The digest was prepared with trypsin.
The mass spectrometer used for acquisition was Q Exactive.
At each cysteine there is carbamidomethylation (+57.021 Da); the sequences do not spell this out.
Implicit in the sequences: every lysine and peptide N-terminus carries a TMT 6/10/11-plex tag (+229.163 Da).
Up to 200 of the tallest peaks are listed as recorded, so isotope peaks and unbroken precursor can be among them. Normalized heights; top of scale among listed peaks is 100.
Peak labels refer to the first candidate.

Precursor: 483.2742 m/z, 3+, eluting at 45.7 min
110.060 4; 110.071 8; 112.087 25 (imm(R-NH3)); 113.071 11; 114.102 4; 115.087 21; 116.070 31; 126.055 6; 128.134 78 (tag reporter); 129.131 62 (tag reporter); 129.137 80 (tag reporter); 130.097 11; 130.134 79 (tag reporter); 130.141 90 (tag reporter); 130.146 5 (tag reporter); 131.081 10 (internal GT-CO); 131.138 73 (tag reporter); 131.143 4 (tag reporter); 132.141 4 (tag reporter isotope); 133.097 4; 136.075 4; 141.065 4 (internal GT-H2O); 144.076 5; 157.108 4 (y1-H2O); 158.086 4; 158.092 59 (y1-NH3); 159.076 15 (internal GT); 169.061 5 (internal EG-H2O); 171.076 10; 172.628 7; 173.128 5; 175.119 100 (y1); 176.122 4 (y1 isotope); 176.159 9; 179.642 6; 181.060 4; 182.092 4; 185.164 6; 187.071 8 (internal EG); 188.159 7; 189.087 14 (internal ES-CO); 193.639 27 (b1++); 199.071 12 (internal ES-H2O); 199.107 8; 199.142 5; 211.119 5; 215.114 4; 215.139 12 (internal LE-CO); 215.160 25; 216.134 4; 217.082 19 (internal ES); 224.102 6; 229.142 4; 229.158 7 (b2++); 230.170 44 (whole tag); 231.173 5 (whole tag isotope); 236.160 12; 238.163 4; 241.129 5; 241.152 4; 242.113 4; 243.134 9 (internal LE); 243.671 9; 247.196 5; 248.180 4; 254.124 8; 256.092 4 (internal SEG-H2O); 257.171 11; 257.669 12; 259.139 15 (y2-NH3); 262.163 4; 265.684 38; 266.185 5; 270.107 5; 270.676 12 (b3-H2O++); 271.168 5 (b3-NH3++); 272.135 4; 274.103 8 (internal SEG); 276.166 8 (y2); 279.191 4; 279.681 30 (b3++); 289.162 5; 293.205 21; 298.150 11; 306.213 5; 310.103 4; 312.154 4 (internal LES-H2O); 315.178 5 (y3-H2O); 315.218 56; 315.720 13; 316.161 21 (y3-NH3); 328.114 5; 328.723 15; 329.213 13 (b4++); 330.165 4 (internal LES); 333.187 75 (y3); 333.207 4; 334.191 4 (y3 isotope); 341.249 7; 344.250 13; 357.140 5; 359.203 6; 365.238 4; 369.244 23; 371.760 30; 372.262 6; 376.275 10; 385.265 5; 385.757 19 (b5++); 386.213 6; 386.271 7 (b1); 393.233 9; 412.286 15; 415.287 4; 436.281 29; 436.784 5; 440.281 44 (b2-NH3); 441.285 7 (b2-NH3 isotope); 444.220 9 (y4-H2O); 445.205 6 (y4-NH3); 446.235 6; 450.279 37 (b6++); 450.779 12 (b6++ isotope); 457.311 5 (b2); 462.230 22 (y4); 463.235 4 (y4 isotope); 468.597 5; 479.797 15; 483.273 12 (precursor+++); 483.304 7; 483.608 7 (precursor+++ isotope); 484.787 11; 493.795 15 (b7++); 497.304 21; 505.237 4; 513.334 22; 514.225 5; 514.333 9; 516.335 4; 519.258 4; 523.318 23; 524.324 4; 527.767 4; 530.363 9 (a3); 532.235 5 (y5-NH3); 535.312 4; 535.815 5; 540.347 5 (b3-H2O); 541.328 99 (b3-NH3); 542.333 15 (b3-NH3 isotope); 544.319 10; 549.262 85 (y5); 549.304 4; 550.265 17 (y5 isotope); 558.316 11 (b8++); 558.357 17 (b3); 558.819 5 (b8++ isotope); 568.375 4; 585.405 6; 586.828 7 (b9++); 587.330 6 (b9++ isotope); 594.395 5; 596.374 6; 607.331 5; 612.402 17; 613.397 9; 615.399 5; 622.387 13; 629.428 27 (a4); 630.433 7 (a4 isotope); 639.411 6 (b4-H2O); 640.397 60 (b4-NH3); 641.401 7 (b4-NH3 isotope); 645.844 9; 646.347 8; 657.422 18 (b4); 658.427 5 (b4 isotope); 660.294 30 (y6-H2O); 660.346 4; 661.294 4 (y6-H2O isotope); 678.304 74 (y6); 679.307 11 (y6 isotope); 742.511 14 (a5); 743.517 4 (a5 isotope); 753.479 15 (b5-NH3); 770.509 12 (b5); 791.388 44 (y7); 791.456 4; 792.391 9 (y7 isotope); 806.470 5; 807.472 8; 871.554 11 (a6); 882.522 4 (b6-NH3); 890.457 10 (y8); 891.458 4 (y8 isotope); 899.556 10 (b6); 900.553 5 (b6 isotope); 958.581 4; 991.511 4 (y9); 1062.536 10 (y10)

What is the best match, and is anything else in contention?
RATVLESEGTR
Confidence in the match: confident